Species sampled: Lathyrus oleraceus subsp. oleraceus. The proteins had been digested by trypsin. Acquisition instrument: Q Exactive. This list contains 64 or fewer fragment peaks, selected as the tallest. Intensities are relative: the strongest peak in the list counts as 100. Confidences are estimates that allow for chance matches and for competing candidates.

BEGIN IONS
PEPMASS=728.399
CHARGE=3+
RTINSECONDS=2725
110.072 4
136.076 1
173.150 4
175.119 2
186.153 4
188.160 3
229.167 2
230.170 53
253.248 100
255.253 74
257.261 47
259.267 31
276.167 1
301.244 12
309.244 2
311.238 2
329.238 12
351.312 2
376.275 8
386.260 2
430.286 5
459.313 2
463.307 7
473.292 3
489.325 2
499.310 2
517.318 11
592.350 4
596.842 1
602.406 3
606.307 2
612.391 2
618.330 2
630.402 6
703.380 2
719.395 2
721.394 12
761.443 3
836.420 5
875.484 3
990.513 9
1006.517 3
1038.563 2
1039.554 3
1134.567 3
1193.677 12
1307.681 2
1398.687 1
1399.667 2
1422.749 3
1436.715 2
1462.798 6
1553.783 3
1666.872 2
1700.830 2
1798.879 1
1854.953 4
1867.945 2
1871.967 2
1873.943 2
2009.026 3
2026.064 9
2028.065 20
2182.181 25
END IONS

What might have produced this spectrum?
[TMT6plex]-VTSIMNDK[TMT6plex]DEESK[TMT6plex], probability 0.99

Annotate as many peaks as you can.
376.275 [y1] | 463.307 [y2] | 592.350 [y3] | 721.394 [y4] | 836.420 [y5] | 1193.677 [y6] | 1422.749 [y8] | 1553.783 [y9] | 1666.872 [y10] | 1854.953 [y12] | 329.238 [b1] | 430.286 [b2] | 517.318 [b3] | 630.402 [b4] | 761.443 [b5] | 875.484 [b6] | 990.513 [b7] | 1462.798 [b9] | 703.380 [y4-H2O] | 499.310 [b3-H2O] | 612.391 [b4-H2O] | 301.244 [a1] | 489.325 [a3] | 602.406 [a4] | 230.170 [whole tag]

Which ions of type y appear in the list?
y1, y2, y3, y4, y5, y6, y8, y9, y10 and y12.